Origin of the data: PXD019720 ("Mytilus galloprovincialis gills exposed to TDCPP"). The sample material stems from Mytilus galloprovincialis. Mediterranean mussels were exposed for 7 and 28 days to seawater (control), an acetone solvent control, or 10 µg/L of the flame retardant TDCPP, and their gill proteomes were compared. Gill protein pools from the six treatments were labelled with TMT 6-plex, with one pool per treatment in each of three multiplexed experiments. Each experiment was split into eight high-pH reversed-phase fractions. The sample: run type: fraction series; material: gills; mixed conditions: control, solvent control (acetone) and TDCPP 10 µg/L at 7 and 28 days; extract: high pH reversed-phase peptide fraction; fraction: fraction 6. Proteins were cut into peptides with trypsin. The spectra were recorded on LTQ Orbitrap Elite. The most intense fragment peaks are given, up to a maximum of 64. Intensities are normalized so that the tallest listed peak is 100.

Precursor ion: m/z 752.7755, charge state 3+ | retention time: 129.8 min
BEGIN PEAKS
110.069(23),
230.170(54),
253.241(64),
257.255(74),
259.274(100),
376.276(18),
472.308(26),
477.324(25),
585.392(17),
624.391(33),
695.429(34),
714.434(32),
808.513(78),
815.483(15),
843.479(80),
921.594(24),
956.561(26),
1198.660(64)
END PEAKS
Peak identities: y1 = 376.276 | y2 = 477.324 | y3 = 624.391 | y4 = 695.429 | y5 = 808.513 | y6 = 921.594 | b2 = 472.308 | b3 = 585.392 | b4 = 714.434 | b5 = 843.479 | b6 = 956.561 | b8 = 1198.660 | a5 = 815.483 | imm H = 110.069 | intact tag = 230.170
Proposed sequence: K(+229.16)NIEELQNHILAFTK(+229.16)
P(correct): 95%
Runners-up: none
Mods: a TMT 6/10/11-plex tag on K1 and a TMT 6/10/11-plex tag on K15
Monoisotopic mass: 2255.3043 Da
Error: +0.1 ppm
Intensity explained: 70%
Residues the ladder does not order: K1-N2, Q7-N8